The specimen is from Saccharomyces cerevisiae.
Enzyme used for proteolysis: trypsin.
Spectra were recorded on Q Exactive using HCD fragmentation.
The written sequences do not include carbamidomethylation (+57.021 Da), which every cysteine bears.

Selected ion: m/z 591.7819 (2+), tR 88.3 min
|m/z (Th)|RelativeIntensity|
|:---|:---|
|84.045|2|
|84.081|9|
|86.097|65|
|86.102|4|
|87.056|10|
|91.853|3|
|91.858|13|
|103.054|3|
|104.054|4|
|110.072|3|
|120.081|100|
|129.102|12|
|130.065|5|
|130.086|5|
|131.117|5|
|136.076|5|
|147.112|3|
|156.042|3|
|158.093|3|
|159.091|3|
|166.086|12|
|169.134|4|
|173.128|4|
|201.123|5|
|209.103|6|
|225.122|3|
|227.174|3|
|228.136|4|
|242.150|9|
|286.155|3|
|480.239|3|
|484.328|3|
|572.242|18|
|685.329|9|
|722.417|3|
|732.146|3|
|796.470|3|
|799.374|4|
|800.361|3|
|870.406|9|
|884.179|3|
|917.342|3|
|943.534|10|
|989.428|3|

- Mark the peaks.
  imm F at 120.081 | imm L/I at 86.097 | b5 at 572.242 | y1 at 166.086 | imm N at 87.056 | b8 at 870.406 | b6 at 685.329 | b2 at 209.103 | imm Y at 136.076 | b7 at 799.374 | internal-IN at 228.136 | imm H at 110.072 | imm E-H2O at 84.045

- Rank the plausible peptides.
  HAEYAINAFF - confident